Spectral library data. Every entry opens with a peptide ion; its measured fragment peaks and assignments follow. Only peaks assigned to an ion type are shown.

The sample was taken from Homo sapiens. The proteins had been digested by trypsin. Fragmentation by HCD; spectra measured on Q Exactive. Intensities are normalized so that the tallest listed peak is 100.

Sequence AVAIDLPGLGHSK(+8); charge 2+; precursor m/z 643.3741
110.07 : 20 <Imm-H>
137.12 : 5 <y1-H2O>
143.12 : 59 <a2>
155.13 : 7 <y1>
157.13 : 24 <internal AI-CO>
171.11 : 62 <b2>
185.13 : 17 <internal AI>
201.12 : 11 <internal ID-CO>
225.10 : 3 <internal HS>
229.12 : 8 <internal ID>
242.15 : 56 <b3>
300.16 : 35 <internal AID>
327.24 : 8 <a4>
352.21 : 7 <y7++>
355.23 : 4 <b4>
361.21 : 4 <y3-H2O>
379.22 : 10 <y3>
399.23 : 6 <internal VAID>
436.24 : 15 <y4>
462.25 : 7 <internal PGLGH>
470.26 : 13 <b5>
606.35 : 8 <y6>
685.39 : 13 <y7-H2O>
703.40 : 100 <y7>
798.47 : 3 <y8-H2O>
816.48 : 25 <y8>
913.50 : 4 <y9-H2O>
931.51 : 42 <y9>
1044.60 : 16 <y10>
1115.64 : 24 <y11>
How sure: confident

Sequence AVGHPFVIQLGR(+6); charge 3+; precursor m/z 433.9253
101.07 : 24 <Imm-Q>
110.07 : 69 <Imm-H>
120.08 : 32 <Imm-F>
143.12 : 86 <a2>
164.11 : 33 <y1-NH3>
171.11 : 19 <b2>
181.14 : 87 <y1>
221.13 : 17 <y2-NH3>
238.16 : 30 <y2>
294.16 : 13 <internal VGH>
337.20 : 22 <a4>
344.20 : 12 <internal PFV>
351.24 : 76 <y3>
365.19 : 31 <b4>
462.28 : 34 <y4-NH3>
468.29 : 12 <y8++>
479.30 : 100 <y4>
592.39 : 38 <y5>
680.39 : 22 <a7>
691.45 : 14 <y6>
708.38 : 55 <b7>
918.55 : 11 <y8-NH3>
935.58 : 77 <y8>
How sure: confident

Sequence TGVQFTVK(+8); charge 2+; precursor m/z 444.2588
101.07 : 25 <Imm-Q>
120.08 : 11 <Imm-F>
129.10 : 40 <internal GV-CO>
131.08 : 57 <a2>
137.12 : 36 <y1-H2O>
155.13 : 67 <y1>
157.10 : 15 <internal GV>
159.08 : 100 <b2>
173.13 : 77 <internal TV-CO>
201.12 : 19 <internal TV>
228.14 : 26 <internal VQ>
231.11 : 14 <internal FT-H2O>
240.14 : 10 <b3-H2O>
248.14 : 10 <internal QF-CO>
249.12 : 7 <internal FT>
254.20 : 34 <y2>
258.15 : 16 <b3>
276.14 : 16 <internal QF>
285.16 : 19 <internal GVQ>
306.68 : 8 <y5-H2O++>
355.24 : 44 <y3>
359.17 : 22 <internal QFT-H2O>
365.22 : 7 <y6++>
377.18 : 14 <internal QFT>
386.21 : 7 <b4>
476.25 : 10 <internal VQFT>
484.30 : 13 <y4-H2O>
502.31 : 70 <y4>
515.26 : 8 <b5-H2O>
533.27 : 9 <b5>
612.36 : 31 <y5-H2O>
613.35 : 65 <y5-NH3>
630.37 : 95 <y5>
729.44 : 45 <y6>
769.44 : 8 <y7-NH3>
786.46 : 79 <y7>
How sure: confident

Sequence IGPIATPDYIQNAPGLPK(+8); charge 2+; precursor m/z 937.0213
127.09 : 7 <internal GP-CO>
136.08 : 5 <Imm-Y>
155.08 : 20 <internal GP>
183.15 : 70 <internal PI-CO>
211.14 : 16 <internal PI>
213.09 : 4 <internal PD>
234.17 : 7 <y2-H2O>
240.17 : 21 <a3>
242.15 : 4 <internal IQ>
250.16 : 5 <b3-H2O>
252.18 : 44 <y2>
268.17 : 40 <b3>
282.18 : 18 <internal PIA>
339.20 : 26 <internal GPIA>
353.25 : 24 <a4>
365.22 : 6 <internal PGLP>
376.15 : 4 <internal PDY>
381.25 : 9 <b4>
383.23 : 5 <internal PIAT>
424.29 : 15 <a5>
452.29 : 10 <b5>
519.34 : 55 <y5>
525.34 : 8 <a6>
535.32 : 25 <b6-H2O>
553.33 : 8 <b6>
590.38 : 11 <y6>
660.85 : 10 <y12++>
704.42 : 10 <y7>
832.47 : 11 <y8>
842.96 : 4 <y16-H2O++>
928.49 : 5 <b9>
945.55 : 4 <y9>
1320.71 : 100 <y12>
1421.76 : 27 <y13>
1474.75 : 5 <y14-H2O>
1492.79 : 27 <y14>
How sure: confident

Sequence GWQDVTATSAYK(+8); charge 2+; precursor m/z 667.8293
101.07 : 57 <Imm-Q>
136.08 : 41 <Imm-Y>
137.12 : 14 <y1-H2O>
155.13 : 28 <y1>
159.09 : 28 <Imm-W>
216.11 : 88 <a2>
244.11 : 81 <b2>
318.19 : 25 <y2>
343.16 : 10 <internal QDV>
476.26 : 15 <y4>
487.19 : 16 <b4>
537.27 : 34 <y10-H2O++>
577.31 : 19 <y5>
648.33 : 23 <y6>
749.40 : 100 <y7>
848.46 : 36 <y8>
945.48 : 13 <y9-H2O>
963.49 : 91 <y9>
1074.51 : 23 <y10-NH3>
1091.54 : 27 <y10>
How sure: confident